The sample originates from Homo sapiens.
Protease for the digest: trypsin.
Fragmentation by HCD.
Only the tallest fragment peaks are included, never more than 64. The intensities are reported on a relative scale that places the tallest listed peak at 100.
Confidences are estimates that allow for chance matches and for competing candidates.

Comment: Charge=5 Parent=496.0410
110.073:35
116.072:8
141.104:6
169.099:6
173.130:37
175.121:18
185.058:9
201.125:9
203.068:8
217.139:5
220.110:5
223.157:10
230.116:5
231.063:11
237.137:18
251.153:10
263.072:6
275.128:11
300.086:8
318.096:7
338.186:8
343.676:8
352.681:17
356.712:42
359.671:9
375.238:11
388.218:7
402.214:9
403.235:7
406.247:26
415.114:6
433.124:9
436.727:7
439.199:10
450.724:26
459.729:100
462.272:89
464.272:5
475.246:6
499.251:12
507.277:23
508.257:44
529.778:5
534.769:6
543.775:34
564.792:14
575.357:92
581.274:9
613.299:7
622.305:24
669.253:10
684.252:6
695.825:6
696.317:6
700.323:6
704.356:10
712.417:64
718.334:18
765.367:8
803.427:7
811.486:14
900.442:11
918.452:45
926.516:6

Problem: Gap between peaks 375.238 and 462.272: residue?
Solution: Here the gap is 87.034, a match for serine (S) with its residue mass of 87.032.

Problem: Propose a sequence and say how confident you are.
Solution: SLHHTQVDPAM[Oxidation]DDSDVHISSLR
Estimated confidence: 99%

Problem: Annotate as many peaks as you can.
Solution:
110.07	imm. H
141.10	PA-28 internal
169.10	PA internal
173.13	a2
175.12	y1
185.06	DS-18 internal
201.13	b2
203.07	DS internal
223.16	LH-28 internal
230.12	TQ internal
231.06	DD internal
237.14	VH internal
251.15	LH internal
263.07	M[Oxidation]D internal
275.13	HH internal
300.09	DDS-18 internal
318.10	DDS internal
338.19	b3
343.68	b6-18^2
352.68	b6^2
356.71	y6^2
375.24	y3
402.21	b7^2
406.25	y7^2
433.12	DDSD internal
439.20	SDVH internal
450.72	b8-18^2
459.73	b8^2
462.27	y4
475.25	b4
499.25	b9-18^2
507.28	y9^2
508.26	b9^2
534.77	b10-18^2
543.78	b10^2
564.79	y10^2
575.36	y5
613.30	y11-18^2
622.31	y11^2
695.83	y12^2
704.36	b6
712.42	y6
803.43	b7
811.49	y7
900.44	b8-18
918.45	b8
926.52	y8